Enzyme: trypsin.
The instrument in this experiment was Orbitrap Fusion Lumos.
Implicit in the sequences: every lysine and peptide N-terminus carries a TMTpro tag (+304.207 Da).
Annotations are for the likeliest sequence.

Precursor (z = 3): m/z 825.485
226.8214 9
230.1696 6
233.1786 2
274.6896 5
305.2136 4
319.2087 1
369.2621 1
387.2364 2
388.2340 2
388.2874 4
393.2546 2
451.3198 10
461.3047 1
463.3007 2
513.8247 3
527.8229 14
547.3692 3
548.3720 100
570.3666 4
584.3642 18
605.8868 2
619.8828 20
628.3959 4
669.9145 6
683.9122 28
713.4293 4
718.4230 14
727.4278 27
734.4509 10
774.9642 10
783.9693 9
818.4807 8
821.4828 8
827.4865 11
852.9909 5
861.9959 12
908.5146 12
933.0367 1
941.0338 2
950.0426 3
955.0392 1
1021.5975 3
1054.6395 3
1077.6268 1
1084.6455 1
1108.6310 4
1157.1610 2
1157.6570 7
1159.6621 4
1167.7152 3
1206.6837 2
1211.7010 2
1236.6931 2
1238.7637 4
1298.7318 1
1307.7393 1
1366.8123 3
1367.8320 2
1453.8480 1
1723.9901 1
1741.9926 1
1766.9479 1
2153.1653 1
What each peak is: 274.69 is y2++, 305.21 is cleaved tag, 369.26 is b1++, 451.32 is y1+, 463.30 is b3++, 527.82 is b4++, 548.37 is y2+, 584.36 is b5++, 619.88 is b6++, 683.91 is b7++, 718.42 is b8-H2O++, 727.43 is b8++, 734.45 is y3+, 774.96 is b9-H2O++, 783.97 is b9++, 818.48 is b10-H2O++, 821.48 is y4+, 827.49 is b10++, 862.00 is b11-H2O++, 908.51 is y5+, 955.04 is b12-H2O++, 1021.60 is y6+, 1054.64 is b4+, 1108.63 is y7+, 1167.72 is b5+, 1236.69 is y8+, 1238.76 is b6+, 1366.81 is b7+, 1453.85 is b8+
Ranking:
  KTSELAQSLSSWPK [almost certain, 99%]
Formula: C93[13C]21H187N21[15N]6O32
Intensity explained: 79%
Backbone bonds with an ion: 12 of 13
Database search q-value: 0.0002
Neutral mass: 2473.433 Da
Order taken from the database: T2-S3